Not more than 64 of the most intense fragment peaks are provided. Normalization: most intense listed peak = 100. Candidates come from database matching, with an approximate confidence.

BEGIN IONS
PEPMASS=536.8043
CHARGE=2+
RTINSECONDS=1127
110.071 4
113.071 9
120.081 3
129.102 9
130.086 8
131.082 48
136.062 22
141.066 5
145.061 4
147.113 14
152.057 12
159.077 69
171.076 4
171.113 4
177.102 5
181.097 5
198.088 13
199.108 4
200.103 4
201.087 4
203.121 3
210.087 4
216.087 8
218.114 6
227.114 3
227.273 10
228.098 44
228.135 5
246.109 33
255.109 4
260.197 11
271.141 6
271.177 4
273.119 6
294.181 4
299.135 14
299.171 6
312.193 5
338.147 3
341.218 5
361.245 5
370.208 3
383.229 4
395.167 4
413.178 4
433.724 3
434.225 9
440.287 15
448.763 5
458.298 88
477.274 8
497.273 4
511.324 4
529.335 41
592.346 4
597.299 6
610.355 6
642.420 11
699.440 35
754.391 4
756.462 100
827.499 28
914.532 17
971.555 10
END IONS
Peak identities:
m/z 147.113: y1+ +K
m/z 260.197: y2+ +L
m/z 361.245: y3+ +T
m/z 458.298: y4+ +P
m/z 529.335: y5+ +A
m/z 642.420: y6+ +L
m/z 699.440: y7+ +G
m/z 756.462: y8+ +G
m/z 827.499: y9+ +A
m/z 914.532: y10+ +S
m/z 971.555: y11+ +G
m/z 159.077: b2+ +TG
m/z 246.109: b3+ +S
m/z 129.102: y1-H2O+
m/z 130.086: y1-NH3+
m/z 440.287: y4-H2O+
m/z 511.324: y5-H2O+
m/z 341.218: y7-H2O++
m/z 448.763: y10-H2O++
m/z 477.274: y11-H2O++
m/z 141.066: b2-H2O+
m/z 228.098: b3-H2O+
m/z 299.135: b4-H2O+
m/z 413.178: b6-H2O+
m/z 597.299: b8-H2O+
m/z 131.082: a2+
m/z 218.114: a3+
m/z 145.061: int(GS)
m/z 171.113: int(GL)
m/z 181.097: int(PT-H2O)
m/z 199.108: int(PT)
m/z 228.135: int(GGL)
m/z 273.119: int(GSAG)
m/z 294.181: int(PTL-H2O)
m/z 299.171: int(AGGL)
m/z 312.193: int(PTL)
m/z 383.229: int(LAPT)
Candidate: TGSAGGLAPTLK
How sure: near certain, 99%
Modifications: none
Formula: C46H81N13O16
Intensity explained: 81%
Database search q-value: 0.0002
Termini: one end was not made by the enzyme

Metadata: Peptides were produced with trypsin as the protease. Fragment ions were generated by HCD.